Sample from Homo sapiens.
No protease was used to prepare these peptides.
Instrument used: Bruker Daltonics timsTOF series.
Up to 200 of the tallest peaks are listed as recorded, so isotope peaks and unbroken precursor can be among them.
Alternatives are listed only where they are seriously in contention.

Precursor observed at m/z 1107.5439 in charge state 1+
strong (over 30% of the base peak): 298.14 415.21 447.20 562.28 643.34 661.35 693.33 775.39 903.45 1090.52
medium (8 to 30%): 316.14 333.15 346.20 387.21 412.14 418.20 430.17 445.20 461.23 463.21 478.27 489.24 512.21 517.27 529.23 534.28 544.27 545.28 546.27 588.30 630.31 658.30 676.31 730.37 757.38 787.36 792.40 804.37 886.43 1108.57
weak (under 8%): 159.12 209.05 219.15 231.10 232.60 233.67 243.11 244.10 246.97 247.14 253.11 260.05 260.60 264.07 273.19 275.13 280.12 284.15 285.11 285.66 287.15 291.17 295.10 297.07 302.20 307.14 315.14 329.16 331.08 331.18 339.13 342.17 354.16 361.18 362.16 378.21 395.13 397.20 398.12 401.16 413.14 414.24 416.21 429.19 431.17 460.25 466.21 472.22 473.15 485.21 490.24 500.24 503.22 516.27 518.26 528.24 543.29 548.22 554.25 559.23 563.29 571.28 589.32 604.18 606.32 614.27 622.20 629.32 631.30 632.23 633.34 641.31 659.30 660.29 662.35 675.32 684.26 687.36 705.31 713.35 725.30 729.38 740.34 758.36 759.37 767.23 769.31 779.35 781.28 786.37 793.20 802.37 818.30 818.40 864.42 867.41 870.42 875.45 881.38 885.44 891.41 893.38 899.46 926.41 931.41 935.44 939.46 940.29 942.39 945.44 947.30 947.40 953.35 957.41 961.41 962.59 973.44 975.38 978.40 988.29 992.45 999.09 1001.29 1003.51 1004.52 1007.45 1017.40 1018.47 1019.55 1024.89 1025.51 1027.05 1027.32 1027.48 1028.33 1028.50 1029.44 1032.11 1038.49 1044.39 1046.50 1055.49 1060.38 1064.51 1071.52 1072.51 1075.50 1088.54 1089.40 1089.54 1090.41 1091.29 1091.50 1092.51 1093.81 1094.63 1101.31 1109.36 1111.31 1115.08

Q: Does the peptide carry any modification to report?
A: Negative.

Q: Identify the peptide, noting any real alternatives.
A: {"DTVVFVNQW": "99%"}

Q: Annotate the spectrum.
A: 219.15 = VF-CO internal | 243.11 = NQ internal | 247.14 = VF internal | 315.14 = y2-H2O | 316.14 = b3 | 333.15 = y2 | 342.17 = VNQ internal | 361.18 = FVN internal | 397.20 = b4-H2O | 415.21 = b4 | 416.21 = b4 M+1 | 447.20 = y3 | 460.25 = VFVN internal | 489.24 = FVNQ internal | 490.24 = FVNQ internal M+1 | 529.23 = y4-NH3 | 534.28 = a5 | 544.27 = b5-H2O | 545.28 = b5-H2O M+1 | 546.27 = y4 | 562.28 = b5 | 563.29 = b5 M+1 | 643.34 = b6-H2O | 661.35 = b6 | 662.35 = b6 M+1 | 676.31 = y5-NH3 | 693.33 = y5 | 757.38 = b7-H2O | 758.36 = b7-NH3 | 759.37 = b7-NH3 M+1 | 775.39 = b7 | 792.40 = y6 | 875.45 = a8 | 885.44 = b8-H2O | 886.43 = b8-NH3 | 903.45 = b8 | 1089.54 = p-H2O | 1090.52 = p-NH3